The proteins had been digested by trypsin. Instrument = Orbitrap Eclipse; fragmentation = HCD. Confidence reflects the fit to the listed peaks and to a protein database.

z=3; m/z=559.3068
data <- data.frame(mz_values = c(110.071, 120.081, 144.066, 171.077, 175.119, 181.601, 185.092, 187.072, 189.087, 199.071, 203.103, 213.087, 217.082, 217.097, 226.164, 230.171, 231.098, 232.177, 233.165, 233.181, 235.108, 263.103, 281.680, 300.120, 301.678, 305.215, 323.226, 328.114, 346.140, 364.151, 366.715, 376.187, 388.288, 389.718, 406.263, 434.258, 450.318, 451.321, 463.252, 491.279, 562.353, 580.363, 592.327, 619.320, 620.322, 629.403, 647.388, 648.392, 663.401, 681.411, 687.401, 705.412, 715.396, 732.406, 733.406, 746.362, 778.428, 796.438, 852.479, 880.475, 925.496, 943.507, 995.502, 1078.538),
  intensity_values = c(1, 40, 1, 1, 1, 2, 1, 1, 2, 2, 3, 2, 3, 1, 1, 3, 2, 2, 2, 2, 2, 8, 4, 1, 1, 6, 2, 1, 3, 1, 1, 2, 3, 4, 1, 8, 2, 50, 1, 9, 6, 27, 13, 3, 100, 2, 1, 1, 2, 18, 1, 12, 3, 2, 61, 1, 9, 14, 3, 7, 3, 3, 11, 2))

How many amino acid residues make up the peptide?
9 residues in total.

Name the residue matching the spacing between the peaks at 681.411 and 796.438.
The match is aspartate (D): gap 115.027, residue mass 115.027.

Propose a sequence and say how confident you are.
{"[TMTpro]-EGEIFDTEK[TMTpro]": "99%"}

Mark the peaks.
620.322 -> b3 | 733.406 -> b4 | 451.321 -> y1 | 120.081 -> imm(F) | 580.363 -> y2 | 681.411 -> y3 | 796.438 -> y4 | 592.327 -> a3 | 705.412 -> a4 | 995.502 -> b6 | 778.428 -> y4-H2O | 491.279 -> b2 | 263.103 -> int(FD) | 434.258 -> b1 | 880.475 -> b5 | 305.215 -> intact tag | 562.353 -> y2-H2O | 389.718 -> y4-H2O 2+ | 281.680 -> y2-H2O 2+ | 346.140 -> int(FDT-H2O) | 925.496 -> y5-H2O | 943.507 -> y5 | 203.103 -> int(TE-CO) | 715.396 -> b4-H2O | 217.082 -> int(DT) | 852.479 -> a5 | 199.071 -> int(DT-H2O) | 189.087 -> int(DT-CO) | 231.098 -> int(TE) | 235.108 -> int(FD-CO) | 376.187 -> int(IFD) | 213.087 -> int(TE-H2O) | 1078.538 -> b7-H2O | 663.401 -> y3-H2O | 364.151 -> int(FDT) | 187.072 -> int(GE) | 406.263 -> a1 | 463.252 -> y5-H2O 2+ | 226.164 -> y1 2+

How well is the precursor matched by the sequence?
The expected m/z is 559.3060, making the error +1.4 ppm.

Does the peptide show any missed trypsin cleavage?
None.

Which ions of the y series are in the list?
y1, y2, y3, y4 and y5.